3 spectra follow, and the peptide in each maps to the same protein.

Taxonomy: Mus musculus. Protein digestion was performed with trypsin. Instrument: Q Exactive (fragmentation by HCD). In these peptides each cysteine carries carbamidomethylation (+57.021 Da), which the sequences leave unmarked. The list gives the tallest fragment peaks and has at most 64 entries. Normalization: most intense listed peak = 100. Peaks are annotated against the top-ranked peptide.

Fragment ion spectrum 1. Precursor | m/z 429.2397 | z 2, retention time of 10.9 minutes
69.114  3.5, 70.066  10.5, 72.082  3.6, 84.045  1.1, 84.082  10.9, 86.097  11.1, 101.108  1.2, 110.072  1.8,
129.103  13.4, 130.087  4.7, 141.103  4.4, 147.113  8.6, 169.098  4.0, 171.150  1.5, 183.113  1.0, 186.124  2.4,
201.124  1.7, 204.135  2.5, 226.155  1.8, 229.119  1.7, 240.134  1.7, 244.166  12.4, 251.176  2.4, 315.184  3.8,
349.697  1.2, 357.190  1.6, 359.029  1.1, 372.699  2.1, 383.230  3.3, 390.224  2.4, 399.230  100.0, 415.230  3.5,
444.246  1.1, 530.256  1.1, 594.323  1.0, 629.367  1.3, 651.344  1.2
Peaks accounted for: 147.113 [y1]; 244.166 [y2]; 444.246 [y4]; 629.367 [y6]; 315.184 [y6++]; 372.699 [y7++]; 229.119 [b2]; 129.103 [y1-H2O]; 130.087 [y1-NH3]; 226.155 [y2-H2O]; 201.124 [a2]; 70.066 [Imm-P]; 84.045 [Imm-E-H2O]; 84.082 [Imm-K-NH3]; 86.097 [Imm-L/I]; 101.108 [Imm-K]
Peptide matches:
#1 LDGKAEPK - 98%

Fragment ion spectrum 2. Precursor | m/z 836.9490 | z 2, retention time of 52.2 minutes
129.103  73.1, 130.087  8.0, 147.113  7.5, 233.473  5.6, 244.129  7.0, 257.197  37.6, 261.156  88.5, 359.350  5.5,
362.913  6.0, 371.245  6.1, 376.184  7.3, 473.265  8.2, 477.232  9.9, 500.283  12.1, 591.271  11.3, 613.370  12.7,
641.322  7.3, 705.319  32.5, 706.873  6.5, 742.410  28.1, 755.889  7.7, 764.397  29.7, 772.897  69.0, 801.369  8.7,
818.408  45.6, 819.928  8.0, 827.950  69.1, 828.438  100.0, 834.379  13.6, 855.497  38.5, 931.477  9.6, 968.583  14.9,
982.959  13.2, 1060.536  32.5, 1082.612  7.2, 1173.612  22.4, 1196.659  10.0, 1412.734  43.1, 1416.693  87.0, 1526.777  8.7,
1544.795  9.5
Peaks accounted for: 147.113 [y1]; 261.156 [y2]; 376.184 [y3]; 477.232 [y4]; 591.271 [y5]; 705.319 [y6]; 818.408 [y7]; 931.477 [y8]; 1060.536 [y9]; 1173.612 [y10]; 1416.693 [y13]; 1544.795 [y14]; 772.897 [y14++]; 257.197 [b2]; 371.245 [b4]; 500.283 [b5]; 613.370 [b6]; 742.410 [b7]; 855.497 [b8]; 968.583 [b9]; 1082.612 [b10]; 1196.659 [b11]; 1412.734 [b13]; 706.873 [b13++]; 1526.777 [b14]; 129.103 [y1-H2O]; 130.087 [y1-NH3]; 244.129 [y2-NH3]; 801.369 [y7-NH3]; 764.397 [y14-NH3++]; 827.950 [parent-H2O++]; 828.438 [parent-NH3++]
Peptide matches:
#1 KKGGEIEILNNTDNK - 99%

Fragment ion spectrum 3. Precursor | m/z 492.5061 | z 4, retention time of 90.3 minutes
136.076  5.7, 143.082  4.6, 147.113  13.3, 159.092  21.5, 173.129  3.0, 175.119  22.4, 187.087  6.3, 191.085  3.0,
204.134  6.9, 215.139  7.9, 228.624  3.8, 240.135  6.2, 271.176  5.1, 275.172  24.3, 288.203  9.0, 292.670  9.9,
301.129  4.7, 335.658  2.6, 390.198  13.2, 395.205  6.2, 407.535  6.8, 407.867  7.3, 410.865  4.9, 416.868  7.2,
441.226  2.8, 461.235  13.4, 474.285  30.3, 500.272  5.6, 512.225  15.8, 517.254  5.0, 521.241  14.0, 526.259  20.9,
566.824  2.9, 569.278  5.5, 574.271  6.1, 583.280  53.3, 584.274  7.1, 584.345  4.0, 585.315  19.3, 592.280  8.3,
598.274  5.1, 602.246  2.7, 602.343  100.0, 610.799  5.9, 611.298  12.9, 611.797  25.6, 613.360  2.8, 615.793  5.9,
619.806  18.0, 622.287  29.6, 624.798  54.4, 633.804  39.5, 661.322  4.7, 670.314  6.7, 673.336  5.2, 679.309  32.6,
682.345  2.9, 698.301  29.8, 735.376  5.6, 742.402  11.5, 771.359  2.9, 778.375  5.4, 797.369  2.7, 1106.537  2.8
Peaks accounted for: 175.119 [y1]; 288.203 [y2]; 474.285 [y3]; 602.343 [y4]; 395.205 [b4]; 526.259 [b9++]; 583.280 [b10++]; 633.804 [b11++]; 271.176 [y2-NH3]; 585.315 [y4-NH3]; 240.135 [b3-H2O]; 517.254 [b9-H2O++]; 574.271 [b10-H2O++]; 624.798 [b11-H2O++]; 159.092 [Imm-W]
Peptide matches:
#1 SGLHFRHTDNTVQWLR - 99%

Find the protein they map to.
Ras GTPase-activating-like protein IQGAP2 (Iqgap2, Q3UQ44).